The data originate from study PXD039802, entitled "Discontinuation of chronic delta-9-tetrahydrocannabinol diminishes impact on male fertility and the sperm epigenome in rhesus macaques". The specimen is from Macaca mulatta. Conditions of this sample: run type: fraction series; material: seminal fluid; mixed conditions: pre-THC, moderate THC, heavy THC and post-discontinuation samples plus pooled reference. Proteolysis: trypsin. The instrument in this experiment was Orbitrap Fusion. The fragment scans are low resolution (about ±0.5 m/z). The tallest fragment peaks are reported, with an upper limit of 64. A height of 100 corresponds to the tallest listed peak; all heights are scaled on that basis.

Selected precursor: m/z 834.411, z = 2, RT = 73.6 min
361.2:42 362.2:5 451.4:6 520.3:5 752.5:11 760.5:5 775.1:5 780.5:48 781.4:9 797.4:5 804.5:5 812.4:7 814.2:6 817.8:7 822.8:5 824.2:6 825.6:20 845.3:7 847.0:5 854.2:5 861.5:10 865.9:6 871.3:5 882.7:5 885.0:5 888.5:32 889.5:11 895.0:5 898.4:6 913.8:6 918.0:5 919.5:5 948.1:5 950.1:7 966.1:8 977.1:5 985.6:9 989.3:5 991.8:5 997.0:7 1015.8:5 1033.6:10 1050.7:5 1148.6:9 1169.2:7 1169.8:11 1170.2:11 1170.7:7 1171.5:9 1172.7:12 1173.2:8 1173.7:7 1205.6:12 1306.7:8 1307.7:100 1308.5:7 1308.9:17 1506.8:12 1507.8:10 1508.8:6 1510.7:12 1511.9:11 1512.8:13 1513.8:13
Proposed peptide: [TMTpro]-GTGPYPPSMDWR
Estimated confidence: highly likely, 90%
Modified residues: a TMTpro tag on the N-terminus
Formula: C69[13C]7H111N17[15N]2O21S
Theoretical neutral mass: 1666.8098 Da
Intensity explained: 47%
Cleavages seen: 5 of 11
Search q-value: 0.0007
Order not fixed by the main ion series: P4-Y5, P6-D10, W11-R12
Interpreted peaks:
361.2 42 y2
362.2 5 n/a
451.4 6 n/a
520.3 5 b3
752.5 11 a5
760.5 5 n/a
775.1 5 n/a
780.5 48 b5
781.4 9 b5 isotope
797.4 5 n/a
804.5 5 n/a
812.4 7 n/a
814.2 6 n/a
817.8 7 n/a
822.8 5 n/a
824.2 6 n/a
825.6 20 prec-H2O++
845.3 7 n/a
847.0 5 n/a
854.2 5 n/a
861.5 10 n/a
865.9 6 n/a
871.3 5 y7-NH3
882.7 5 n/a
885.0 5 n/a
888.5 32 y7
889.5 11 y7 isotope
895.0 5 n/a
898.4 6 n/a
913.8 6 n/a
918.0 5 n/a
919.5 5 n/a
948.1 5 n/a
950.1 7 n/a
966.1 8 n/a
977.1 5 n/a
985.6 9 n/a
989.3 5 n/a
991.8 5 n/a
997.0 7 n/a
1015.8 5 n/a
1033.6 10 y8-H2O or a8
1050.7 5 n/a
1148.6 9 y9
1169.2 7 n/a
1169.8 11 n/a
1170.2 11 n/a
1170.7 7 n/a
1171.5 9 n/a
1172.7 12 n/a
1173.2 8 n/a
1173.7 7 n/a
1205.6 12 y10
1306.7 8 y11
1307.7 100 b10
1308.5 7 n/a
1308.9 17 n/a
1506.8 12 n/a
1507.8 10 n/a
1508.8 6 n/a
1510.7 12 n/a
1511.9 11 n/a
1512.8 13 n/a
1513.8 13 n/a